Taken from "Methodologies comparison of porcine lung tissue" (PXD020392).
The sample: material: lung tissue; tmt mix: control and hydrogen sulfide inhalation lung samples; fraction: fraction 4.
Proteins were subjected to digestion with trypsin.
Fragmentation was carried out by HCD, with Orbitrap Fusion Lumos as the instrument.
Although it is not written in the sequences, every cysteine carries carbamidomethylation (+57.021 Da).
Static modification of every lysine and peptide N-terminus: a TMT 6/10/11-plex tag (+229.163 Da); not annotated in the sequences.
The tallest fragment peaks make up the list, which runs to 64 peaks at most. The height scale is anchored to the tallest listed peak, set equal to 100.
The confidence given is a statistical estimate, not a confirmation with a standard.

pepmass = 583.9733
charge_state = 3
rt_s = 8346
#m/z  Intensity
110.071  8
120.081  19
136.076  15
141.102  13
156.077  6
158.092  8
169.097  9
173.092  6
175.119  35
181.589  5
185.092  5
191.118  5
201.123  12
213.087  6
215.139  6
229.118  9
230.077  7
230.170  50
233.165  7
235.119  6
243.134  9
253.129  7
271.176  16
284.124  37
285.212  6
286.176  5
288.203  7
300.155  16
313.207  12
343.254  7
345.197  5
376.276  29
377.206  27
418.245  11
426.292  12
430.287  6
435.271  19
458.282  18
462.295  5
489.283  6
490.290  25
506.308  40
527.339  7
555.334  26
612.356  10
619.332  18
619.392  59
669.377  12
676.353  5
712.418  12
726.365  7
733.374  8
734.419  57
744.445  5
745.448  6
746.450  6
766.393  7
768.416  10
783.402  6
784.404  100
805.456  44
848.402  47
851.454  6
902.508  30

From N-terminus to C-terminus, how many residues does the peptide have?
Residue count: 14.

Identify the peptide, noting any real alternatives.
1. M[+15.9949]LEGGDPADLAFLR | 0.99

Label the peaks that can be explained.
120.081 = immonium F | 141.102 = int. PA-CO | 158.092 = y1-NH3 | 169.097 = int. PA | 175.119 = y1 | 185.092 = int. DP-CO | 201.123 = int. DL-CO | 213.087 = int. DP | 215.139 = int. LE-CO | 229.118 = int. DL | 230.077 = int. GGD | 230.170 = whole tag | 243.134 = int. LE | 271.176 = y2-NH3 | 284.124 = int. DPA | 288.203 = y2 | 300.155 = int. LEG | 377.206 = b1 | 418.245 = y3-NH3 | 426.292 = b2-CH4SO | 435.271 = y3 | 462.295 = a2 | 489.283 = y4-NH3 | 490.290 = b2 | 506.308 = y4 | 555.334 = b3-CH4SO | 612.356 = b4-CH4SO | 619.332 = b3 | 619.392 = y5 | 669.377 = b5-CH4SO | 676.353 = b4 | 733.374 = b5 | 734.419 = y6 | 784.404 = b6-CH4SO | 805.456 = y7 | 848.402 = b6 | 902.508 = y8

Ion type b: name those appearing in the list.
b1, b2, b3, b4, b5 and b6.

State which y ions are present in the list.
y1, y2, y3, y4, y5, y6, y7 and y8.